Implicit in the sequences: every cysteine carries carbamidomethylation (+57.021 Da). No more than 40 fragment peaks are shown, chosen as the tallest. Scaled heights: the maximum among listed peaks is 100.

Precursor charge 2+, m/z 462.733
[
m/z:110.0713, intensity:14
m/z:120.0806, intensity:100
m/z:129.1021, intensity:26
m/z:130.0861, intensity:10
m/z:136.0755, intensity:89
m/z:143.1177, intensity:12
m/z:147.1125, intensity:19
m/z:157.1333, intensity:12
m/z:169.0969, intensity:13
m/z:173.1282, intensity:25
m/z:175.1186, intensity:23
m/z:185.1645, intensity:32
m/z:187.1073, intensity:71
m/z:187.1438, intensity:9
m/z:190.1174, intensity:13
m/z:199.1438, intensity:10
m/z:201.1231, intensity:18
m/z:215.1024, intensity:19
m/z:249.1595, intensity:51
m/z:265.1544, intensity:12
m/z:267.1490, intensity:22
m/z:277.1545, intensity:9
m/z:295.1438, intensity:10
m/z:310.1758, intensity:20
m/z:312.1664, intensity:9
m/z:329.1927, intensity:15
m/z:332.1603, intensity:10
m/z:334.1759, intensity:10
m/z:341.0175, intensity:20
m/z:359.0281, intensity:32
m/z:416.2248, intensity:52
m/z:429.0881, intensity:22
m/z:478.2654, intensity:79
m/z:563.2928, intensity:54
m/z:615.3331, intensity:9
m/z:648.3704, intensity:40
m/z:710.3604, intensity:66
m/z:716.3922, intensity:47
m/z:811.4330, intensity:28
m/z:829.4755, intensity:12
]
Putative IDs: {"DVFFSPGR": "99%"}
Modifications: none
Chemical formula: C43H61N11O12
Calculated mass: 923.4501 Da
Backbone bonds with an ion: 5 of 7
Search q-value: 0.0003
Neutral mass: 923.451 Da
Peaks accounted for: 120.0806 (Imm-F); 187.1073 (a2); 710.3604 (y6); 563.2928 (y5); 416.2248 (y4); 175.1186 (y1); 215.1024 (b2); 329.1927 (y3); 332.1603 (int FSP); 334.1759 (a3); 312.1664 (y3-NH3)

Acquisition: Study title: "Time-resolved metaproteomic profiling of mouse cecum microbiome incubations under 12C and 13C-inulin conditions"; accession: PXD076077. Proteolysis: trypsin. Data were collected with HCD fragmentation on Orbitrap Fusion.